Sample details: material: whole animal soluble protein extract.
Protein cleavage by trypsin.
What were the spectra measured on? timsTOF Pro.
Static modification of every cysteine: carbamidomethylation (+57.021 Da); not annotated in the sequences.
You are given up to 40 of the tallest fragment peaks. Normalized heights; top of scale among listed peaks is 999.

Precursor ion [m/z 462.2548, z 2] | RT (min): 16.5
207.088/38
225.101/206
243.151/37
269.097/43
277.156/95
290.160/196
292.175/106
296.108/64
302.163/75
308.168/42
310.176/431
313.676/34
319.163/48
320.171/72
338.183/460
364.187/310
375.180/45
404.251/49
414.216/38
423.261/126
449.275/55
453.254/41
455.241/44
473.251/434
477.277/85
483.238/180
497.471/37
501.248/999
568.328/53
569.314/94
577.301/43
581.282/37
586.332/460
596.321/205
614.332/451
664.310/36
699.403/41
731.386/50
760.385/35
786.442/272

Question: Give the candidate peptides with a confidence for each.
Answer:
- HSIYIYK (99%)

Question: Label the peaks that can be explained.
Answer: 207.088 [b(2)-H2O], 225.101 [b(2)], 277.156 [internal IY], 310.176 [y(2)], 320.171 [b(3)-H2O], 338.183 [b(3)], 364.187 [internal SIY], 423.261 [y(3)], 453.254 [parent-H2O²⁺], 473.251 [a(4)], 483.238 [b(4)-H2O], 501.248 [b(4)], 586.332 [y(4)], 596.321 [b(5)-H2O], 614.332 [b(5)], 699.403 [y(5)], 786.442 [y(6)]

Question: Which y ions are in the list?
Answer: y2, y3, y4, y5 and y6.